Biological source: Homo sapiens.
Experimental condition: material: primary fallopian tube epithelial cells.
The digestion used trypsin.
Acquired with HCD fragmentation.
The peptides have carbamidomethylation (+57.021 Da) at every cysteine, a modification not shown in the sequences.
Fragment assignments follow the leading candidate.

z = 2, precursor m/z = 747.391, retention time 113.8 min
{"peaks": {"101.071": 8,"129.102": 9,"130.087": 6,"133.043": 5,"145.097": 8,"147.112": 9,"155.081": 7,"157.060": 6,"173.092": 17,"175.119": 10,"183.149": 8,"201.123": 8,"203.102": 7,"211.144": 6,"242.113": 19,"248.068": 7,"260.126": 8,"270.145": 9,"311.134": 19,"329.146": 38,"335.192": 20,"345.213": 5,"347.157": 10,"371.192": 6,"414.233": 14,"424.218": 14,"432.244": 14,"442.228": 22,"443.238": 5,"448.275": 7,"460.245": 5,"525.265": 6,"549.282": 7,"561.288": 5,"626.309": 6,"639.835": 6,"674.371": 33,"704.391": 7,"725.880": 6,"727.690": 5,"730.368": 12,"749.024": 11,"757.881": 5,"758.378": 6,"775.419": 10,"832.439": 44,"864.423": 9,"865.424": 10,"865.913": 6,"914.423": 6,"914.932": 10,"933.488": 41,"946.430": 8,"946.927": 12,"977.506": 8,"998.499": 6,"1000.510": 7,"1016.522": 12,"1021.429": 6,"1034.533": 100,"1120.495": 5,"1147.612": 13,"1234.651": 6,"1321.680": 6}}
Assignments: 147.112 -> y1, 335.192 -> y3, 448.275 -> y4, 674.371 -> y6, 775.419 -> y7, 832.439 -> y8, 933.488 -> y9, 1034.533 -> y10, 1147.612 -> y11, 1234.651 -> y12, 1321.680 -> y13, 173.092 -> b2, 260.126 -> b3, 347.157 -> b4, 561.288 -> b6, 129.102 -> y1-H2O, 130.087 -> y1-NH3, 1016.522 -> y10-H2O, 155.081 -> b2-H2O, 242.113 -> b3-H2O, 329.146 -> b4-H2O, 442.228 -> b5-H2O, 145.097 -> a2, 201.123 -> int. SI, 203.102 -> int. TT
Likeliest peptide: ATSSITTGTPEISTK
Match confidence: near certain
Lower-ranked matches: n/a
Mods: none
Calculated mass: 1492.7621 Da
Bond coverage: 11 of 14
Protein: Mucin-16 (MUC16, Q8WXI7)
Position in protein: 748-762
Protein's organism: Homo sapiens
Residues whose order the peaks leave open: A1-T2, P10-E11, S13-T14